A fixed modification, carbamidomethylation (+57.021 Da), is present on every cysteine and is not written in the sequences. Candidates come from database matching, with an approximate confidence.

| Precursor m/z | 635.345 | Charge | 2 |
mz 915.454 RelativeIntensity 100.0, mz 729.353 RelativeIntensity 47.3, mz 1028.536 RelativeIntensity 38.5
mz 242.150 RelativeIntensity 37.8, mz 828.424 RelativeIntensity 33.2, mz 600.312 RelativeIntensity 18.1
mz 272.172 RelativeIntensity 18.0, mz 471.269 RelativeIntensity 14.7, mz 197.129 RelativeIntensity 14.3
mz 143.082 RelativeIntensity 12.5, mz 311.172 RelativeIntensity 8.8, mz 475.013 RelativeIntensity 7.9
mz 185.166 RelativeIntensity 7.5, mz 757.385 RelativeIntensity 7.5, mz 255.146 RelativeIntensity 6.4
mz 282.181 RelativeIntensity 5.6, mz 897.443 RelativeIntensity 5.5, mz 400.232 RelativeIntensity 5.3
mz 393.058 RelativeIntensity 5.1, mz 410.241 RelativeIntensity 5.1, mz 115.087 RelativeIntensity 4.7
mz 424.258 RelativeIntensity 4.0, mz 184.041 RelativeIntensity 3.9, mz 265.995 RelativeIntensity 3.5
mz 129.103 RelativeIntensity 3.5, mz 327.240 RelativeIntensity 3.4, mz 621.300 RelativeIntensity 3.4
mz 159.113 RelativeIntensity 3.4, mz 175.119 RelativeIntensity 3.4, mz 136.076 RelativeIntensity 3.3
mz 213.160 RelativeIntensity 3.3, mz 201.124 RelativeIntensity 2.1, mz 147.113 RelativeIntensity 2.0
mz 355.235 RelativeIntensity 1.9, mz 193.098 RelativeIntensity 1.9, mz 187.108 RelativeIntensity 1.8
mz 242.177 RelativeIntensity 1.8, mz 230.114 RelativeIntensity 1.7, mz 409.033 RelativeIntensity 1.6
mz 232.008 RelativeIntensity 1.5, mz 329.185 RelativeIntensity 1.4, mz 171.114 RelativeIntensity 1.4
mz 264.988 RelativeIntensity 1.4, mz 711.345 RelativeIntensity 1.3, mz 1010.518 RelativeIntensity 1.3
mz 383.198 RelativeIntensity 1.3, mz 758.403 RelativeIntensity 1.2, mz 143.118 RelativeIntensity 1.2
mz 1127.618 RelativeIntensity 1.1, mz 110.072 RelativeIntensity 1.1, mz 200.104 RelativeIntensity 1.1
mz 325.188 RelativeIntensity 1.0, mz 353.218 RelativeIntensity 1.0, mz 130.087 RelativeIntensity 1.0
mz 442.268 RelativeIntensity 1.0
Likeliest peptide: AAVLSVEEAQPR (firm)
Modifications: none
Calculated mass: 1268.6725 Da
Explained intensity: 80%
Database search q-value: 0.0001
Measured neutral mass: 1268.675 Da
Residues whose order the peaks leave open: none
Fragment annotation: 915.454 y8, 729.353 y6, 1028.536 y9, 242.150 b3, 828.424 y7, 600.312 y5, 272.172 y2, 471.269 y4, 143.082 b2, 185.166 int VL-CO, 255.146 y2-NH3, 897.443 y8-H2O, 400.232 y3, 115.087 a2, 424.258 b5-H2O, 327.240 a4, 159.113 int SV-CO, 175.119 y1, 213.160 int VL, 201.124 int LS, 355.235 b4, 187.108 int SV, 171.114 int AV, 711.345 y6-H2O, 143.118 int AV-CO, 1127.618 y10, 200.104 int AQ, 442.268 b5

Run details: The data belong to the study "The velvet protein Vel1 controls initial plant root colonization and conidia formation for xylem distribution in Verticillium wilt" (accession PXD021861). In terms of species, the sample is from Verticillium dahliae JR2. Sample details: strain: JR2; material: mycelium; medium: potato dextrose medium; time: 72 h growth; extract: GFP-Trap affinity pull-down. The digesting enzyme was trypsin. For these measurements the instrument was Q Exactive HF. These are deconvoluted peaks, so an ion of higher charge, the precursor included, can appear at its 1+ m/z.